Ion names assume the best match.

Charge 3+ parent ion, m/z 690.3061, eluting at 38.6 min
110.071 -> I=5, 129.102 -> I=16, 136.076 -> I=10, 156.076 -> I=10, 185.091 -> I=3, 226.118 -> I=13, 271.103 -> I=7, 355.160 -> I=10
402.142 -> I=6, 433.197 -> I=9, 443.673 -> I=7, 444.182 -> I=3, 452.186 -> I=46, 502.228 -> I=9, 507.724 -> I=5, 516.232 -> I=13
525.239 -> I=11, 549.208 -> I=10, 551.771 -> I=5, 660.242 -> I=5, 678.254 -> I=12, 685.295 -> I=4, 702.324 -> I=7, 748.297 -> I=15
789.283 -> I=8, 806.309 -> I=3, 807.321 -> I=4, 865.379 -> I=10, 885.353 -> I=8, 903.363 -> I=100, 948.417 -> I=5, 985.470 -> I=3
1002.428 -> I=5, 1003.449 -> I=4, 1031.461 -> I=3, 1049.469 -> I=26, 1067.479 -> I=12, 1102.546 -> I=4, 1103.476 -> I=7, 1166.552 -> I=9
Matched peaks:
- y1 +H, 156.076
- y2 +D, 271.103
- y3 +M, 402.142
- y4 +F, 549.208
- y5 +E, 678.254
- y6 +Q, 806.309
- y7 +P, 903.363
- y7^2, 452.186
- y8 +V, 1002.428
- y9 +T, 1103.476
- b6, 702.324
- b7 +Y, 865.379
- b7^2, 433.197
- b9 +TT, 1067.479
- b10 +V, 1166.552
- y5-H2O, 660.242
- y6-NH3, 789.283
- y7-H2O, 885.353
- y7-NH3^2, 443.673
- b2-NH3, 226.118
- b6-NH3, 685.295
- b8-H2O, 948.417
- b9-H2O, 1049.469
- b9-H2O^2, 525.239
- b10-CH4SO, 1102.546
- int PQE, 355.160
- int PQEF, 502.228
- int PQEFMD, 748.297
- immonium H, 110.071
- immonium Y, 136.076
Peptide call: KNPM(ox)TNYTTVPQEFMDH
How sure: 99%
PTMs: oxidation on M4 | Formula: C89H133N23O30S2 | Calculated mass: 2067.9030 Da | Share of listed intensity explained: 87% | Protein match: Sulfotransferase 1A1 (SULT1A1, P50225) | Measured neutral mass: 2067.896 Da

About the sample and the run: The material is from Homo sapiens. Fragmentation mode: HCD.